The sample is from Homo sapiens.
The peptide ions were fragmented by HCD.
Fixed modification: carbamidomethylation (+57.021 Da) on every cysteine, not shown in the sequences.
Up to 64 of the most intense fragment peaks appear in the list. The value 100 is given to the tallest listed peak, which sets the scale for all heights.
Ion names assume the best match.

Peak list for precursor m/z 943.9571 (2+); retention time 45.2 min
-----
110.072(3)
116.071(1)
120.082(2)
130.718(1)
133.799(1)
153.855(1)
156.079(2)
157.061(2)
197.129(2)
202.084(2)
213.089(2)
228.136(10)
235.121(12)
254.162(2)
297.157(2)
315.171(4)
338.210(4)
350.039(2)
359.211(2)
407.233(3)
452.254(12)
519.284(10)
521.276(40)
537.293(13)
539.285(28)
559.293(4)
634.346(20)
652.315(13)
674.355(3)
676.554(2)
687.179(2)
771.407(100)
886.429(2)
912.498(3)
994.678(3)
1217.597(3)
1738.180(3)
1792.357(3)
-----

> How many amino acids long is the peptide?
16 residues long.

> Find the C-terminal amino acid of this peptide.
Histidine, symbol H.

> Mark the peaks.
156.079 y1, 537.293 y4, 674.355 y5, 771.407 y6, 886.429 y7, 1217.597 y10, 338.210 b3, 452.254 b4, 539.285 b5, 235.121 y2-H2O, 519.284 y4-H2O, 521.276 b5-H2O, 652.315 b6-H2O, 197.129 a2, 202.084 int NS, 213.089 int DP, 228.136 int LN, 254.162 int RP, 297.157 int LNS-H2O, 315.171 int LNS, 110.072 imm(H)

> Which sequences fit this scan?
(pyro)-QLLNSMMTVDPHQRPH
Match probability: 99%

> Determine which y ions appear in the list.
y1, y4, y5, y6, y7 and y10.